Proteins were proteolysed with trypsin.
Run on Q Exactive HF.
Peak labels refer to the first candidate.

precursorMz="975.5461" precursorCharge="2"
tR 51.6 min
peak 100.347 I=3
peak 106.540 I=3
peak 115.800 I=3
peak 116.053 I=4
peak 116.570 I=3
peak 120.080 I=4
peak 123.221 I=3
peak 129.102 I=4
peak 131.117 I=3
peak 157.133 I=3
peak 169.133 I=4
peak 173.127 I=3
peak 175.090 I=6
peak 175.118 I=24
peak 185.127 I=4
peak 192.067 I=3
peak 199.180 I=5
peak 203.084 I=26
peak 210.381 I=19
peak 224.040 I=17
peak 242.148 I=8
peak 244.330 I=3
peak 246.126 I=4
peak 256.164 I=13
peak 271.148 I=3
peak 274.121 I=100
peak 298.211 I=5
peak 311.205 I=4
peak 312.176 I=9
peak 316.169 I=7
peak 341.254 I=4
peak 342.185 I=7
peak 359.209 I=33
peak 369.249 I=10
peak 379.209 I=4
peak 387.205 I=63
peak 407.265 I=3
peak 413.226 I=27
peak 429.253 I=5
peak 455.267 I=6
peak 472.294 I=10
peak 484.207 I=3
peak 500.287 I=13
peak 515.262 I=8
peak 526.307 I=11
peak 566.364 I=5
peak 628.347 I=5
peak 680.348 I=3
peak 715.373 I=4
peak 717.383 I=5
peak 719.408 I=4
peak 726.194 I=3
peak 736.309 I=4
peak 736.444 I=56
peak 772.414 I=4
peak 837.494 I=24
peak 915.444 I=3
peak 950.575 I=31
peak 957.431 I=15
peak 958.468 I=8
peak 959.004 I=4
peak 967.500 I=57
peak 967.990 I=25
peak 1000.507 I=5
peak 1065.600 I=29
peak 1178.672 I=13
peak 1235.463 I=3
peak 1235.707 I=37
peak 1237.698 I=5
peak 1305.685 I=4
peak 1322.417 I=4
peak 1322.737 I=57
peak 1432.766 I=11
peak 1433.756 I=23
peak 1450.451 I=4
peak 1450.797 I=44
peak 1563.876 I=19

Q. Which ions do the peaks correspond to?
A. 157.13 -> int(AL-CO); 175.09 -> a2; 175.12 -> y1; 185.13 -> int(AL); 203.08 -> b2; 242.15 -> int(IQ); 246.13 -> a3; 256.16 -> int(AAL); 274.12 -> b3; 298.21 -> int(ALI); 312.18 -> y2; 359.21 -> a4; 369.25 -> int(AALI); 387.21 -> b4; 413.23 -> y3; 472.29 -> a5; 500.29 -> b5; 526.31 -> y4; 628.35 -> b6; 715.37 -> b7; 717.38 -> y13-NH3^2; 736.44 -> y6; 837.49 -> y7; 950.58 -> y8; 1000.51 -> b10; 1065.60 -> y9; 1235.71 -> y11; 1322.74 -> y12; 1433.76 -> y13-NH3; 1450.80 -> y13; 1563.88 -> y14

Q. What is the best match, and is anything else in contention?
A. MAALIQSGLDLTPIITHR, 0.99

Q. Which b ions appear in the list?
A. b2, b3, b4, b5, b6, b7 and b10.

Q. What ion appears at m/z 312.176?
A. Ion: y2. m/z: 312.176. Corresponds to the last 2 residues (HR), charge 1+.

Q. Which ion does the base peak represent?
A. That's b3 at m/z 274.121, in other words the first 3 residues (MAA), charge 1+.